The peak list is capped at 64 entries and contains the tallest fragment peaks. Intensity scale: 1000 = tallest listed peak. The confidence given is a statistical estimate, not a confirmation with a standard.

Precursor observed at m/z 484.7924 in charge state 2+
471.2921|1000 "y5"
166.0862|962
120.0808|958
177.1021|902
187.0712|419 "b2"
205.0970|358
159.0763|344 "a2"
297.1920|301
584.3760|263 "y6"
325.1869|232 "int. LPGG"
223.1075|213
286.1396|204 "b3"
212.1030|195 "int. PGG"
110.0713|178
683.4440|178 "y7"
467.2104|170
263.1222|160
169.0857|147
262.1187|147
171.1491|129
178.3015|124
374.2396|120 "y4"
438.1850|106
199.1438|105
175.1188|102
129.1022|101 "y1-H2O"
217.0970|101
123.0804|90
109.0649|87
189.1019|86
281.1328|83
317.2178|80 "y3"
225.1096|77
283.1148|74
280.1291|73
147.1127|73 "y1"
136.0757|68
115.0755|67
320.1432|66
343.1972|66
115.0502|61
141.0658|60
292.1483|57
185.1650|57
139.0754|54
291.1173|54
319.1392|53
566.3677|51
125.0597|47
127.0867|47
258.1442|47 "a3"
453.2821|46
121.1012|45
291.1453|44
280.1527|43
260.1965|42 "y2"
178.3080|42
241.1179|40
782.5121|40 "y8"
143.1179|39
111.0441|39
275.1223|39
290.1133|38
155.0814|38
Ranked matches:
#1 DAVVLPGGLK [0.99]
Formula: C44H77N11O13
Precursor error: +0.0 ppm
Explained intensity: 32%
Cleavages seen: 8 of 9
Source protein: DJ-1/PfpI domain-containing protein (O3P69_004579, A0AAW0UG84)
Observed mass: 967.570 Da
Residues the ladder does not order: D1-A2

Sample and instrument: Sample species: Scylla paramamosain. Protease for the digest: trypsin. The fragmentation method was HCD, and the measurements were made on Orbitrap Fusion Lumos.